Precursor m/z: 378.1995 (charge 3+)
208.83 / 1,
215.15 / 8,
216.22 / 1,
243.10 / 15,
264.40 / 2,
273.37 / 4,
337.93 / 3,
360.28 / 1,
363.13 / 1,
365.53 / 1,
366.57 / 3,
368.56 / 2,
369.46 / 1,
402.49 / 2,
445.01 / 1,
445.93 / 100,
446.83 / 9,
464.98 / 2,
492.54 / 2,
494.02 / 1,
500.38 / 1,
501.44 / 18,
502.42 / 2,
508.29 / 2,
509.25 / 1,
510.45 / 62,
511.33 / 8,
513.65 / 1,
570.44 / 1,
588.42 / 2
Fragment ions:
| m/z | ion |
|---|---|
| 273.37 | y4²⁺ |
| 337.93 | y5²⁺ +E |
| 445.93 | y7²⁺ +SE |
| 510.45 | y8²⁺ +E |
| 243.10 | b2 +IE |
| 501.44 | y8-H2O²⁺ |
| 215.15 | a2 |
Rank 1: IESEEELRK - almost certain, 99%
PTMs: none
Molecular formula: C47H81N13O19
Calculated monoisotopic mass: 1131.5772 Da
Precursor mass error: -0.4 ppm
Explained intensity: 82%
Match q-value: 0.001
Neutral mass: 1131.577 Da
Termini: one end was not made by the enzyme
Residues the ladder does not order: S3-E4, E6-K9

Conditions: The study's record names Mycoplasmoides genitalium G37 and Mycoplasma mycoides subsp. capri str. GM12. Conditions of this sample: strain: JCVI-Syn3A; material: membrane-enriched cell fraction; genotype: synthetic minimal genome; medium: SP4 medium with 3 mg/mL maltose; time: stationary phase; extract: trypsin/Lys-C digest, C18 cleanup. Digest: trypsin. Spectrometer: LTQ Orbitrap Velos Pro. Fragment masses are of low resolution, good to about 0.5 m/z.